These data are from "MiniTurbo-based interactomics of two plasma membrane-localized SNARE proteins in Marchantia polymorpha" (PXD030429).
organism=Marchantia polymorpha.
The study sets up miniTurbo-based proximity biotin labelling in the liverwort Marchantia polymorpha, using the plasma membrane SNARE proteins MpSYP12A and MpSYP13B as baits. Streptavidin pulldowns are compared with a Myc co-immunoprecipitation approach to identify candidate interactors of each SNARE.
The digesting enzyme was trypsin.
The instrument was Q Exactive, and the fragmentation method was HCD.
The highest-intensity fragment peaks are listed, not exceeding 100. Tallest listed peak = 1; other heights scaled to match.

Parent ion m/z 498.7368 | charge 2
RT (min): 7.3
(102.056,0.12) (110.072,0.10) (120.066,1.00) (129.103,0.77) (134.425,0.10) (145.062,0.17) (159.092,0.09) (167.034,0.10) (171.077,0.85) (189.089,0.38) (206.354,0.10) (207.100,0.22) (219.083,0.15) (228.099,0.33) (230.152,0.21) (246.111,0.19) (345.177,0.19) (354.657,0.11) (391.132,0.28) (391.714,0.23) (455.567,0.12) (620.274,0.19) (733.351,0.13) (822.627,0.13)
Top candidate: TKDQM(+15.99)LGST (0.99)
PTMs: oxidation on M5; Elemental formula: C39H69N11O17S; Calculated monoisotopic mass: 995.4594 Da; Intensity explained: 49%; Backbone bonds with an ion: 6 of 8; Precursor neutral mass: 995.459 Da; Specificity: one end was not made by the enzyme; Residues the ladder does not order: T1-K2, Q4-M5
Marked peaks:
120.066,y1
189.089,y2-H2O
391.132,internal DQM(+15.99)
207.100,y2
230.152,b2
620.274,b5
246.111,y3-H2O
345.177,b3
145.062,internal GS
733.351,b6
102.056,y1-H2O